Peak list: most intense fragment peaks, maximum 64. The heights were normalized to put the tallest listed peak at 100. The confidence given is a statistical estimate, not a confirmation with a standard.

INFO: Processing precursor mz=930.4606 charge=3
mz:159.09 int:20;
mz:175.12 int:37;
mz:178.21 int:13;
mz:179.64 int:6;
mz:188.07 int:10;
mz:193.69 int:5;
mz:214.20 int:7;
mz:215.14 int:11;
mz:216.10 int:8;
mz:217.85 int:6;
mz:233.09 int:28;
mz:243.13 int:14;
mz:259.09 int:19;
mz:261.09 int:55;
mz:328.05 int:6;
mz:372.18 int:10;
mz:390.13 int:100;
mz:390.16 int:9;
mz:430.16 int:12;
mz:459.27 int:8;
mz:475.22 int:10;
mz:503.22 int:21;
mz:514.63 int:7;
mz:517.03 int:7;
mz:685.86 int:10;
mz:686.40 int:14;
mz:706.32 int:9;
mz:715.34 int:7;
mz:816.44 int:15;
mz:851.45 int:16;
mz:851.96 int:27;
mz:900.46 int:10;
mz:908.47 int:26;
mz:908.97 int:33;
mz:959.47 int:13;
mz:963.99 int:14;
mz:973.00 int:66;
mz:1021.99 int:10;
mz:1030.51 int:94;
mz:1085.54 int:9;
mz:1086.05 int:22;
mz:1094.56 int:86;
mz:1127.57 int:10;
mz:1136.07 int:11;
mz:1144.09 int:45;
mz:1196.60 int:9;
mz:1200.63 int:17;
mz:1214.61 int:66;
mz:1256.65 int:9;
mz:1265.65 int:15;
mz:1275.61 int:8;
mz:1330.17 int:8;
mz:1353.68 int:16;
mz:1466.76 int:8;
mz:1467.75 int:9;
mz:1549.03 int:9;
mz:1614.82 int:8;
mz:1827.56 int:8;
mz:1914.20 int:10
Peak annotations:
ion	m/z
y1 +R	175.12
y5	459.27
y7 +NL	686.40
y13	1214.61
y14^2 +R	685.86
y17^2 +AFI	851.45
y18^2 +N	908.47
y19^2 +E	973.00
y21^2 +KD	1094.56
y22^2 +V	1144.09
y23^2 +L	1200.63
b2 +ME	261.09
b3 +E	390.13
b4 +L	503.22
y13-18	1196.60
y14-17	1353.68
y15-17	1466.76
y19-18^2	963.99
y20-17^2	1021.99
y21-18^2	1085.54
y21-17^2	1086.05
y24-17^2	1256.65
a2	233.09
a4	475.22
internal-EL-28	215.14
internal-ASG	216.10
internal-EL	243.13
internal-EE	259.09
internal-EEL	372.18
internal-DENA	430.16
y17^2 M+1	851.96
y18^2 M+1	908.97
Match: MEELVKDENAFIRPSASGENLGGVAR (0.99)
Modifications: none
Elemental formula: C118H193N35O41S
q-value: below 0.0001
Protein match: LAO/AO transport system ATPase (Fjoh_5021, A5F9V3)
Residues the ladder does not order: M1-E2, K6-D7, A10-I12, P14-E19, N20-L21, G22-A25

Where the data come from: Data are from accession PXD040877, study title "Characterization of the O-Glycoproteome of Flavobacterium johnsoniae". The sample originates from Flavobacterium johnsoniae UW101. Conditions of this sample: strain: UW101; material: soluble fraction; extract: SDS-PAGE gel bands, trypsin digest. Digestion enzyme: trypsin. The instrument used was Orbitrap Fusion Lumos.